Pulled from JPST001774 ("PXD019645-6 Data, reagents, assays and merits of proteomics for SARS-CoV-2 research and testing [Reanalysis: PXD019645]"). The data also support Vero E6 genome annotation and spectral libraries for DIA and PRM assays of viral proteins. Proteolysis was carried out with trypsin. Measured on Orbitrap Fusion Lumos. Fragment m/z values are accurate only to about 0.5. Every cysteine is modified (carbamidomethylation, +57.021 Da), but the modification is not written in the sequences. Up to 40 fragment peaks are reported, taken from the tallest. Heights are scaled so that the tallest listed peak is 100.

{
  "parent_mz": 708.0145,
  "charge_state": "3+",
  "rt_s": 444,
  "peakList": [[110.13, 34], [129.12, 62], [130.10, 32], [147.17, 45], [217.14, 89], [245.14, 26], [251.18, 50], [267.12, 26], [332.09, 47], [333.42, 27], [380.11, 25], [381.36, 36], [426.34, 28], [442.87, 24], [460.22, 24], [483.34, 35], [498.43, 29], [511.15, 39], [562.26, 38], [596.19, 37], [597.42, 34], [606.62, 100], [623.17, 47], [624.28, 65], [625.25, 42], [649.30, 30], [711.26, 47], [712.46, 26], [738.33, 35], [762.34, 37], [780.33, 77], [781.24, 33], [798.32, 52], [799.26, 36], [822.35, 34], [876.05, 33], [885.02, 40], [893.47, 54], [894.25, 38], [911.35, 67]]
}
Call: MLEHLSSLPTQM[+15.9949]DYKGQK
Confidence: 99%
PTMs: oxidation on M12; Bonds covered: 11 of 17
Fragment assignments: y10++ = 606.62, a2 = 217.14, b7-H2O = 780.33, b8 = 911.35, b5 = 624.28, b7 = 798.32, b6 = 711.26, y5 = 623.17, y3 = 332.09, y1 = 147.17, b4 = 511.15, y6 = 738.33, H immonium = 110.13, b7-H2O isotope = 781.24, b2 = 245.14, y4 = 460.22